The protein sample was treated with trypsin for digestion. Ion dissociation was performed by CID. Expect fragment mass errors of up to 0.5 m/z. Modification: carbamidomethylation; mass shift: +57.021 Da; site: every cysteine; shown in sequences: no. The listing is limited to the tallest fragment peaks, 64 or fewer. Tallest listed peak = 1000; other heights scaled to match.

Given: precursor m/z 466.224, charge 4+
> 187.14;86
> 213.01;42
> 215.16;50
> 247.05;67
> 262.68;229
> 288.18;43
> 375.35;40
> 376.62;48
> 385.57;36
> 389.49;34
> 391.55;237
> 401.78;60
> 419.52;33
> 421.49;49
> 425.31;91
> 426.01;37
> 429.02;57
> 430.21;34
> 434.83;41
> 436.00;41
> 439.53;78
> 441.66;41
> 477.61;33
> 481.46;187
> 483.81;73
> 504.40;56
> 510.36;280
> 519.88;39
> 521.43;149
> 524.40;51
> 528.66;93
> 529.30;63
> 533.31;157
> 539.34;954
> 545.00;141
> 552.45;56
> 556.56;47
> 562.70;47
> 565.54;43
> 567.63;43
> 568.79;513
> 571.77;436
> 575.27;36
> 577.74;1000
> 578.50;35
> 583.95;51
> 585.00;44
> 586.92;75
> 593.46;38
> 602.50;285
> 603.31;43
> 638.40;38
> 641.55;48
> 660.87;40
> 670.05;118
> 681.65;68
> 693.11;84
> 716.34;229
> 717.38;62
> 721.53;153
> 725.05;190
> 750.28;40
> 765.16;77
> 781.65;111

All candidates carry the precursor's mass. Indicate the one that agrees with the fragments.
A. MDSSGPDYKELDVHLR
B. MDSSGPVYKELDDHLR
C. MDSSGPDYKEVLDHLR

Select A (MDSSGPDYKELDVHLR).

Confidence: very strong
Identified fragments: 577.74 y15^3+ | 539.34 y14^3+ | 571.77 y15-H2O^3+ | 510.36 y13^3+ | 262.68 y4^2+ | 481.46 y12^3+ | 721.53 y12^2+ | 670.05 b12^2+ | 425.31 y3 | 693.11 y11^2+ | 586.92 y9^2+ | 247.05 b2 | 524.40 y4 | 288.18 y2 | 575.27 b6